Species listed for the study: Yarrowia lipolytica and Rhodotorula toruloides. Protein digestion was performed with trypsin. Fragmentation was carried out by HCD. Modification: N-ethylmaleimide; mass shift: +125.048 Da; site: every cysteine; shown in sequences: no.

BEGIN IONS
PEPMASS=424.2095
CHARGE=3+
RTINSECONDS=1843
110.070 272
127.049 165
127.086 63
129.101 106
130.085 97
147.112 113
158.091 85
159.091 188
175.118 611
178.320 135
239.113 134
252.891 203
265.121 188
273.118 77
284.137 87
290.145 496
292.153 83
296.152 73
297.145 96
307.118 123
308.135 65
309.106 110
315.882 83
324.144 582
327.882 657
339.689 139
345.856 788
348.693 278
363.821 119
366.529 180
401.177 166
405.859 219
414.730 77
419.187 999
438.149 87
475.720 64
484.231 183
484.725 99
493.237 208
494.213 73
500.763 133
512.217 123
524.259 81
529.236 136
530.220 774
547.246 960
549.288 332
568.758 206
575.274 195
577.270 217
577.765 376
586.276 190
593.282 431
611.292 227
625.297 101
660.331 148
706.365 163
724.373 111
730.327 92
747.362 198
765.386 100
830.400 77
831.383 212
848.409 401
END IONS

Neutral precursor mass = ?
1269.607 Da, found by subtracting 1.00728 from the m/z and multiplying the difference by 3.

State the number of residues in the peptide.
10 residues long.

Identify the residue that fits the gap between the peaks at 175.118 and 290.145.
Gap: 115.027 | Match: aspartate (D) | Residue mass: 115.027

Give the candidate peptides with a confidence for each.
VWHTSLQEDR
Estimated probability: 99%

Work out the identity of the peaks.
y3 at 419.187, y4 at 547.246, y4-NH3 at 530.220, y1 at 175.118, internal WH at 324.144, y2 at 290.145, b5-H2O at 593.282, y7 at 848.409, y9-NH3++ at 577.765, immonium H at 110.070, b5 at 611.292, y9-H2O++ at 577.270, y7-NH3 at 831.383, y8++ at 493.237, y6 at 747.362, y9++ at 586.276, immonium W at 159.091, y4-H2O++ at 265.121, y8-H2O++ at 484.231, y3-H2O at 401.177, b6-H2O at 706.365, y5 at 660.331, y4-H2O at 529.236, internal HT at 239.113, b6 at 724.373, y8-NH3++ at 484.725, b5-H2O++ at 297.145, y1-NH3 at 158.091, b4 at 524.259, y7-H2O at 830.400, y2-NH3 at 273.118, internal WH-CO at 296.152

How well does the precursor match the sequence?
The calculated m/z comes out at 424.2107, for an error of -2.8 ppm.

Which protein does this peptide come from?
Cystathionine gamma-synthase (AAT19DRAFT_16742, A0A2T0A472, Rhodotorula toruloides), residues 298 to 307; it is shared, with other genes numbering 2.